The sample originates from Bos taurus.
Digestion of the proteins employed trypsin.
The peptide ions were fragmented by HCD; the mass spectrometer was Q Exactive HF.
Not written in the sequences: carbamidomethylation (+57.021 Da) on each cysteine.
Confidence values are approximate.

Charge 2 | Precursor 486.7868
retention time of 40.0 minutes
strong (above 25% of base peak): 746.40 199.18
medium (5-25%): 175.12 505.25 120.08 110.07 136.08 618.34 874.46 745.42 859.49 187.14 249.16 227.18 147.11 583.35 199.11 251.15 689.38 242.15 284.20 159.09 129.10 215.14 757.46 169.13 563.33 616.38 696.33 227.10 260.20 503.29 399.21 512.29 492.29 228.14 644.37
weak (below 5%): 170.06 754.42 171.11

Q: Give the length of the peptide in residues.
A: Its length is 9 residues.

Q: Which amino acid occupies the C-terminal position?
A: R, that is, arginine.

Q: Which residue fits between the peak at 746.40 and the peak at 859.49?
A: Gap: 113.09 | Match: leucine or isoleucine (L/I) | Residue mass: 113.08

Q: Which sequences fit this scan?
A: LLGALGCLR [firm, 99%]

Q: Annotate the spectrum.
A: 175.12 (y1) | 505.25 (y4) | 618.34 (y5) | 689.38 (y6) | 746.40 (y7) | 859.49 (y8) | 227.18 (b2) | 284.20 (b3) | 199.18 (a2) | 171.11 (internal LG) | 242.15 (internal LGA)

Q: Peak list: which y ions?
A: y1, y4, y5, y6, y7 and y8.

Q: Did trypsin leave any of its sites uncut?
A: Missed cleavages: none.

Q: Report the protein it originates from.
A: Mab-21 like 4 (MAB21L4, F1MZV6), residues 252 to 260.